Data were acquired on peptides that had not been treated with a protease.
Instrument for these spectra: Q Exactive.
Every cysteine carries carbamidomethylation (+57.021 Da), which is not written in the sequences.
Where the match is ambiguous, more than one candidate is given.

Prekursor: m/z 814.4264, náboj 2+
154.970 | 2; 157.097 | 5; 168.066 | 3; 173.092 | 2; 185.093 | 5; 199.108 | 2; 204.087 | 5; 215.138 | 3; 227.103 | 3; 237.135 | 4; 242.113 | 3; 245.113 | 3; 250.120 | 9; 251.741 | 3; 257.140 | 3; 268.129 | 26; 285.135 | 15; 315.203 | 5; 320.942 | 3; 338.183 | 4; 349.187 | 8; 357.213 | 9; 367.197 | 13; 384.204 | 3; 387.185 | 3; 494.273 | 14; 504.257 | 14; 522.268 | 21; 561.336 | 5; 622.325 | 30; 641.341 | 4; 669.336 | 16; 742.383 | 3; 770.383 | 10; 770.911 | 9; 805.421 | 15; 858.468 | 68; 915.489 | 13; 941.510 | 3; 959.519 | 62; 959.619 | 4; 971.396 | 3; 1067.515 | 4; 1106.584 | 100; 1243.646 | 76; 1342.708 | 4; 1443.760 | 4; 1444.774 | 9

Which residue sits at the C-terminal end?
V, valine.

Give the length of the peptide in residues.
It has 15 residues.

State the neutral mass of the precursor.
Neutral mass = 2 × (m/z − 1.00728) = 1626.838 Da.

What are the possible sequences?
SPTVHFTPAEISRSV
ID confidence: confident

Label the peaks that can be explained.
y10: 1106.584
y11: 1243.646
y8: 858.468
y9: 959.519
y11 2+: 622.325
b3-H2O: 268.129
b5: 522.268
b6: 669.336
int HF: 285.135
precursor-H2O 2+: 805.421
b5-H2O: 504.257
a5: 494.273
b4-H2O: 367.197
b7: 770.383
y14 2+: 770.911
a2: 157.097
b2: 185.093
y5: 561.336
int TVH: 338.183
b10: 1067.515
y13: 1443.760
a6: 641.341
y12: 1342.708
int VH: 237.135
y9-H2O: 941.510
int VHF: 384.204
int HF-CO: 257.140
int PT: 199.108

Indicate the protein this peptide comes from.
Integrin alpha-X (Itgax, Q9QXH4, Mus musculus), residues 623 to 637.

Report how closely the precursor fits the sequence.
The mass error is +1.0 ppm, as the calculated m/z is 814.4256.

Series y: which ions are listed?
y5, y8, y9, y10, y11, y12, y13 and y14.

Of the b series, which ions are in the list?
b2, b5, b6, b7 and b10.